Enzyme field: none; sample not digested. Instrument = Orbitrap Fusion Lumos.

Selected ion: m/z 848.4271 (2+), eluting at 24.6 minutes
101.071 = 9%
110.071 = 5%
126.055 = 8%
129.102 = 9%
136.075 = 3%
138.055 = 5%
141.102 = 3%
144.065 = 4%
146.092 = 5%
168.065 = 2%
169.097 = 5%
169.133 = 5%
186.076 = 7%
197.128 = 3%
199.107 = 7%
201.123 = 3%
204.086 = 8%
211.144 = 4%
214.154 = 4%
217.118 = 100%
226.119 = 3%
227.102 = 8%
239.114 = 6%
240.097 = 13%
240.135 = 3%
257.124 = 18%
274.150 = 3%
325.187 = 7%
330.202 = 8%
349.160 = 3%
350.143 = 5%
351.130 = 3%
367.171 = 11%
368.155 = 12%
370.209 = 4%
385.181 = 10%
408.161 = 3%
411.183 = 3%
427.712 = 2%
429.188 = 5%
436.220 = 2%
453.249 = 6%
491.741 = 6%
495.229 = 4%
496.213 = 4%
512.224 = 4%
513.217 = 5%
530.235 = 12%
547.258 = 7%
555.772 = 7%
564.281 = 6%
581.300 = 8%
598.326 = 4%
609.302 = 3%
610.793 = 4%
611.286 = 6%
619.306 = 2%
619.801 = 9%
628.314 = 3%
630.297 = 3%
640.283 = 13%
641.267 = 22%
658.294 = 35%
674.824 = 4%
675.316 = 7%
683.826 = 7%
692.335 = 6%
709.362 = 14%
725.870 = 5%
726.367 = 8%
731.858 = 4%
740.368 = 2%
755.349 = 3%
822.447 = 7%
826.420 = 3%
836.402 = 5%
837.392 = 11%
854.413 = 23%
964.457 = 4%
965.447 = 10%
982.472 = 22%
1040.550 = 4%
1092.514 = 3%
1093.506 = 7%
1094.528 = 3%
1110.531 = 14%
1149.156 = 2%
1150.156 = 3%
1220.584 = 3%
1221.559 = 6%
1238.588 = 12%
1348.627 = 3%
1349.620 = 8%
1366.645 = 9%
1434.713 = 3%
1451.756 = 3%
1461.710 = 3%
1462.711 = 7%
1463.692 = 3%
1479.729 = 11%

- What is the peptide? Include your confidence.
  QTHYQPVQQQQLPT, almost certain

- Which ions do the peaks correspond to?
  101.071 = a1 | 110.071 = imm H | 136.075 = imm Y | 169.133 = int. PV-CO | 197.128 = int. PV | 199.107 = y2-H2O | 211.144 = int. LP | 217.118 = y2 | 226.119 = int. QP | 239.114 = int. TH | 257.124 = int. QQ | 325.187 = int. QPV | 330.202 = y3 | 349.160 = b3-H2O | 350.143 = b3-NH3 | 367.171 = b3 | 370.209 = int. QQL | 385.181 = int. QQQ | 427.712 = b7 2+ | 429.188 = int. HYQ | 491.741 = b8 2+ | 512.224 = b4-H2O | 530.235 = b4 | 547.258 = b9-NH3 2+ | 555.772 = b9 2+ | 581.300 = int. PVQQQ | 610.793 = b10-H2O 2+ | 611.286 = b10-NH3 2+ | 619.801 = b10 2+ | 630.297 = a5 | 640.283 = b5-H2O | 641.267 = b5-NH3 | 658.294 = b5 | 674.824 = b11-H2O 2+ | 675.316 = b11-NH3 2+ | 683.826 = b11 2+ | 709.362 = int. PVQQQQ | 731.858 = b12-NH3 2+ | 740.368 = b12 2+ | 755.349 = b6 | 826.420 = a7 | 836.402 = b7-H2O | 837.392 = b7-NH3 | 854.413 = b7 | 964.457 = b8-H2O | 965.447 = b8-NH3 | 982.472 = b8 | 1092.514 = b9-H2O | 1093.506 = b9-NH3 | 1110.531 = b9 | 1220.584 = b10-H2O | 1221.559 = b10-NH3 | 1238.588 = b10 | 1348.627 = b11-H2O | 1349.620 = b11-NH3 | 1366.645 = b11 | 1461.710 = b12-H2O | 1462.711 = b12-NH3 | 1479.729 = b12